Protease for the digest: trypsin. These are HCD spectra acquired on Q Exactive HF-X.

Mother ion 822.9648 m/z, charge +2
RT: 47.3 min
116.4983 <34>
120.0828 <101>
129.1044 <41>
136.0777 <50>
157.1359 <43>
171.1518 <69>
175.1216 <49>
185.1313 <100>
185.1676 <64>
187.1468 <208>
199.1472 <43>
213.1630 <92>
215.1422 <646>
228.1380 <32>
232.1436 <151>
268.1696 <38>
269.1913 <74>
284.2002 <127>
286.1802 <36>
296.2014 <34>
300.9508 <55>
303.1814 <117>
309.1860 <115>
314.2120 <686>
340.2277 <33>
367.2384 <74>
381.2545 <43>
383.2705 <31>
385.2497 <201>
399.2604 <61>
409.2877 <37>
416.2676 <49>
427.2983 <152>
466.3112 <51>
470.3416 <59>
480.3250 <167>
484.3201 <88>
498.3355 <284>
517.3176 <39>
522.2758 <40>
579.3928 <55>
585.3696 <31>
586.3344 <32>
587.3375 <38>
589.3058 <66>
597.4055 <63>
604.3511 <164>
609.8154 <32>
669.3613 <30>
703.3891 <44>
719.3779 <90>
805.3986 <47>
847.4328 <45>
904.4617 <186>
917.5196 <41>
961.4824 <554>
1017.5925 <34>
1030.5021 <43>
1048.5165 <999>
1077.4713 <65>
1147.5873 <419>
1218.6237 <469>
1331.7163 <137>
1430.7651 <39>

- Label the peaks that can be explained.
  internal IA-CO = 157.1359, y1 = 175.1216, internal IA = 185.1313, internal LV-CO = 185.1676, a2 = 187.1468, internal LV = 213.1630, b2 = 215.1422, y2 = 232.1436, internal TLA-H2O = 268.1696, internal VIA = 284.2002, internal TLA = 286.1802, b3-H2O = 296.2014, y3 = 303.1814, b3 = 314.2120, internal VIAV = 383.2705, b4-H2O = 409.2877, y4 = 416.2676, b4 = 427.2983, a5 = 470.3416, b5-H2O = 480.3250, b5 = 498.3355, y5 = 517.3176, b6-H2O = 579.3928, y6-H2O = 586.3344, b6 = 597.4055, y6 = 604.3511, y13^2+ = 609.8154, y7 = 719.3779, y8 = 847.4328, y9 = 904.4617, y10 = 961.4824, y11-H2O = 1030.5021, y11 = 1048.5165, y12 = 1147.5873, y13 = 1218.6237, y14 = 1331.7163

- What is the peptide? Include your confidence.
  TLVIAVSGGQDSTLAGR - 0.99

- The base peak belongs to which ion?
  For m/z 1048.5165, the assignment is y11: the last 11 residues (SGGQDSTLAGR), charge 1+.

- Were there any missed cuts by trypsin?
  Zero.

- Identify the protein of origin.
  NH(3)-dependent NAD(+) synthetase (nadE, A0A2X0S8M6, Brochothrix thermosphacta), residues 42 to 58.